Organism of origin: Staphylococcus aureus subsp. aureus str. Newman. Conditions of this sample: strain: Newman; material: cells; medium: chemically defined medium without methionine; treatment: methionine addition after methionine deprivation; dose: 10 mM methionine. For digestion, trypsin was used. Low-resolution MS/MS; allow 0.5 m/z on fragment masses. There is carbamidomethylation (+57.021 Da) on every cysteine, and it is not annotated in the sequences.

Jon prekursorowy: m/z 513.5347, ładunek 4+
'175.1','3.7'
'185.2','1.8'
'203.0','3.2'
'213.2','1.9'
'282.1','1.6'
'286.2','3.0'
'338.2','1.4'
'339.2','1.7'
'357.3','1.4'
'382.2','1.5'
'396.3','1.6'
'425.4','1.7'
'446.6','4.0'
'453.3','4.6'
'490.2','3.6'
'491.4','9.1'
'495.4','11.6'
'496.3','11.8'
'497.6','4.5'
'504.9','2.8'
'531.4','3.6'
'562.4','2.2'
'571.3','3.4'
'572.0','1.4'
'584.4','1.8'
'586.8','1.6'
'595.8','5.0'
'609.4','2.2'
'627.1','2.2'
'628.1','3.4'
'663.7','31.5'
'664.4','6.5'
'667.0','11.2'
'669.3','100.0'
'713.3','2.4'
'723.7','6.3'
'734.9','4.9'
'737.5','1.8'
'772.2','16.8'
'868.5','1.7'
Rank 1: K[Label:13C(6)15N(2)]GTTLPIDVHLMIENPEK[Label:13C(6)15N(2)]
Confidence: confident, 99%
Modified residues: a heavy SILAC label on K1 and a heavy SILAC label on K18
Calculated monoisotopic mass: 2050.1104 Da
Intensity explained: 20%
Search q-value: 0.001
Residues the ladder does not order: K1-L5, V9-E14, N15-K18
Assigned peaks: 491.4: b5-H2O or y8++ | 495.4: y4 | 609.4: y10++ | 667.0: y11++ | 723.7: y12++ | 772.2: y13++